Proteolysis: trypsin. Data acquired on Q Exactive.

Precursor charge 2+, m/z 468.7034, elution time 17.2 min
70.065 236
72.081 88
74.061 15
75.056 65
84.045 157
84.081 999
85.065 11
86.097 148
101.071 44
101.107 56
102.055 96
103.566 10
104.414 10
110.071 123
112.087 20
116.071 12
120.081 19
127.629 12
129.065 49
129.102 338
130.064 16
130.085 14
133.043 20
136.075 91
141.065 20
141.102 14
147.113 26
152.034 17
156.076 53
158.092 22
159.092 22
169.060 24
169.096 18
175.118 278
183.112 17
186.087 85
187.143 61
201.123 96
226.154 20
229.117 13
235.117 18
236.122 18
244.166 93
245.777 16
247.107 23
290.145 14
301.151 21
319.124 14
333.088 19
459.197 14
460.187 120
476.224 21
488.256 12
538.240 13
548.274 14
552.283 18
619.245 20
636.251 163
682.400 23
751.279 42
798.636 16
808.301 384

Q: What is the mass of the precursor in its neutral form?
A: That works out to 935.392 Da: (m/z − 1.00728) × 2.

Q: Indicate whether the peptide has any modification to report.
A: Yes (carbamidomethylation on C4).

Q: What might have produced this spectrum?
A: KGDC[+57.0215]WDR
How sure: very strong, 99%

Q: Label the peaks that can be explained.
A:
imm(K-NH3): 84.08
y6+: 808.30
y1+: 175.12
y4+: 636.25
prec-NH3++: 460.19
a1+: 101.11
y5+: 751.28
imm(W): 159.09
y1-NH3+: 158.09
y3+: 476.22
b3+: 301.15
imm(R-NH3): 112.09
imm(C(cam)): 133.04
int GDC[+57.0215]: 333.09
b2-NH3+: 169.10
y2+: 290.15
y3-NH3+: 459.20

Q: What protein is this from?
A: Complex I-49kD (MEDL_26464, A0A8S3RW55), residues 248 to 254; it is shared, with other genes numbering 1.